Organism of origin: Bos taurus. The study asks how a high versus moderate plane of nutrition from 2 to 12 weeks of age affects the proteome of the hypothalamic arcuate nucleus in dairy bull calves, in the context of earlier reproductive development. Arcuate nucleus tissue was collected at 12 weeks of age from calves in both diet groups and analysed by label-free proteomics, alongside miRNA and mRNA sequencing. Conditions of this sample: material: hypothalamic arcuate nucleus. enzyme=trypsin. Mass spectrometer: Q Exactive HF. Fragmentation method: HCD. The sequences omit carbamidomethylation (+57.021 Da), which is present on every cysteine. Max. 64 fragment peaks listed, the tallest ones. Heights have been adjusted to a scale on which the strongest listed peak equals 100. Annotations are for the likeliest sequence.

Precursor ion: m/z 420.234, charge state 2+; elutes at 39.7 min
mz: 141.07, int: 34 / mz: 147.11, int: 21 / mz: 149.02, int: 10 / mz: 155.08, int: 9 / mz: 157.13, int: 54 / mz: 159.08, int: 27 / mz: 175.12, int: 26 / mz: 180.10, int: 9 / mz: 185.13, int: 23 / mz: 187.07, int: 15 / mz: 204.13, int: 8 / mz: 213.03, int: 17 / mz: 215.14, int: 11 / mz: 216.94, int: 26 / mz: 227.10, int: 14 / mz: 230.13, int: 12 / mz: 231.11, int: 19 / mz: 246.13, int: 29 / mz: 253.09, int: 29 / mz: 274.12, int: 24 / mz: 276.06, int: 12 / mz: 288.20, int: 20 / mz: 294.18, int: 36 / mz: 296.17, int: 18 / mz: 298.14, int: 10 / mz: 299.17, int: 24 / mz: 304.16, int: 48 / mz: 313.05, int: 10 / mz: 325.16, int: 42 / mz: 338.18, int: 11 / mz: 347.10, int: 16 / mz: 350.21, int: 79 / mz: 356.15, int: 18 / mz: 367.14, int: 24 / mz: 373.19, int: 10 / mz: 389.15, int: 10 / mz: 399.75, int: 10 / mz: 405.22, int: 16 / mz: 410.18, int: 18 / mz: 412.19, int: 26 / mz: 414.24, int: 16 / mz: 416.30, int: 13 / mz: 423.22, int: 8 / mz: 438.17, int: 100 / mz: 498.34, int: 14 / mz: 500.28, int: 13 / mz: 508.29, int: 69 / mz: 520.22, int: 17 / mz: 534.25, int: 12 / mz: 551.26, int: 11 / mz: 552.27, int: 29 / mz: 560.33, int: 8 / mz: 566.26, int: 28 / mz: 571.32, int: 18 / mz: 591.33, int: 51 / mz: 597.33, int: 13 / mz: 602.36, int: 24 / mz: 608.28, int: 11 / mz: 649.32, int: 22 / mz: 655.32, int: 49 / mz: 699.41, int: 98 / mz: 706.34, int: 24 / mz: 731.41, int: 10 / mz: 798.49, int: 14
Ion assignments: 175.12: y1 +R | 288.20: y2 +L | 500.28: y4 +PD | 597.33: y5 +P | 299.17: y5 2+ | 552.27: b5 | 215.14: a2
Matches:
1) ELPPDLR (prob. 90%)
Calculated mass: 838.4549 Da
Explained intensity: 9%
Bonds covered: 4 of 6
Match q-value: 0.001
Stretches of unproven order: E1-L2, P4-D5
Probably co-isolated: DHGGALGPEEFK/3 at m/z 419.53, with 147.11: y1 | 253.09: b2 | 294.18: y2 | 367.14: b4 | 423.22: y3 | 438.17: b5 | 551.26: b6 | 608.28: b7 | 649.32: y5 | 706.34: y6